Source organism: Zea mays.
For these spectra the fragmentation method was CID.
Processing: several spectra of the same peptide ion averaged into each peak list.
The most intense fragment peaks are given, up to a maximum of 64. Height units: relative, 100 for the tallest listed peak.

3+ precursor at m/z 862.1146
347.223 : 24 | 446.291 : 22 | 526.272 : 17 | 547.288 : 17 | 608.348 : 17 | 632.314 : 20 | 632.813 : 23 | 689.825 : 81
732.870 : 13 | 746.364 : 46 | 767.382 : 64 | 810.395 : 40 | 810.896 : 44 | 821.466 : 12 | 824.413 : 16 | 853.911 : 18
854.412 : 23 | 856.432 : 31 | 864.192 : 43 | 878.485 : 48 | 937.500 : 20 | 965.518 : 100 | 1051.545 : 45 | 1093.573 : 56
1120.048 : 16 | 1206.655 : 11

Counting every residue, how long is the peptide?
Length: 23 residues.

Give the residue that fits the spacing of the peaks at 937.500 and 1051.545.
Measured gap 114.045 versus residue mass 114.043: a match to asparagine (N).

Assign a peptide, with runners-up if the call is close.
PKPWVSELNPDDIQSGDFLVLSK - high, 99%

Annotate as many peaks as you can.
965.518	y9
689.825	b12++
767.382	y14++
1093.573	y10
878.485	y8
746.364	b13++
1051.545	b9
810.896	b14++ iso1
810.395	b14++
856.432	precursor-NH3+++
347.223	y3
854.412	b15++ iso1
632.813	b11++ iso1
446.291	y4
937.500	b8
632.314	b11++
853.911	b15++
608.348	b5
526.272	b9++
547.288	y10++
824.413	b7
821.466	y7
1206.655	y11

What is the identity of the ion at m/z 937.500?
Assignment for m/z 937.500: b8, i.e. the first 8 residues (PKPWVSEL), charge 1+.